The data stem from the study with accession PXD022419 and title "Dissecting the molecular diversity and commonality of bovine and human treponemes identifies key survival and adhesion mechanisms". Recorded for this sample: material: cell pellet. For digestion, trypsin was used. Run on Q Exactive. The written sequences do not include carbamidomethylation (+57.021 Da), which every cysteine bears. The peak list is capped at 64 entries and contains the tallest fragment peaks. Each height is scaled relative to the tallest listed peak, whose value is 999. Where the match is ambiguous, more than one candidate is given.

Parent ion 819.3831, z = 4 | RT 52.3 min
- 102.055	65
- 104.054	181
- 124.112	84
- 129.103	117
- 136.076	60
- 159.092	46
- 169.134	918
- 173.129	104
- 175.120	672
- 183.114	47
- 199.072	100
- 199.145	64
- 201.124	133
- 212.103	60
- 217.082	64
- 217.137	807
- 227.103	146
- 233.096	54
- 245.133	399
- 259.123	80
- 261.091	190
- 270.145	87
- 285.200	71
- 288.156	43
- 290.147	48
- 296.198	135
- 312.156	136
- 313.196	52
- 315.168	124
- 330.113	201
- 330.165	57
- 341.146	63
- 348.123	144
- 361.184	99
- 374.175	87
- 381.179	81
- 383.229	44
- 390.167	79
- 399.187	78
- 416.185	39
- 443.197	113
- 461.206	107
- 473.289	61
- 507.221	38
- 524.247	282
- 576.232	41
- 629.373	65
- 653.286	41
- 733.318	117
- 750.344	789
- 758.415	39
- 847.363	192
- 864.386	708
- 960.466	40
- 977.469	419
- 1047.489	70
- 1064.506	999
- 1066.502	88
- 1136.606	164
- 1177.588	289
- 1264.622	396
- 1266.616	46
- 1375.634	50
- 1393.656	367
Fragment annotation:
175.120	y1
524.247	y10^2
104.054	imm(M)
1047.489	y10
629.373	y6
102.055	imm(E)
473.289	y4
159.092	imm(W)
960.466	y9
758.415	y7
Proposed peptide: LKEVSVDKFENEGSWTCSMSSDEGVIQGR
Estimated confidence: 0.60
Measured neutral mass: 3273.503 Da
Probable second peptide in the scan: LMESLSINPEYADR/2 at m/z 819.40, with b2 245.133, y2 290.147, y3 361.184, b3 374.175, b4 461.206, y5 653.286, y6 750.344, y7 864.386, y8 977.469, y9 1064.506, y10 1177.588, y11 1264.622, y12 1393.656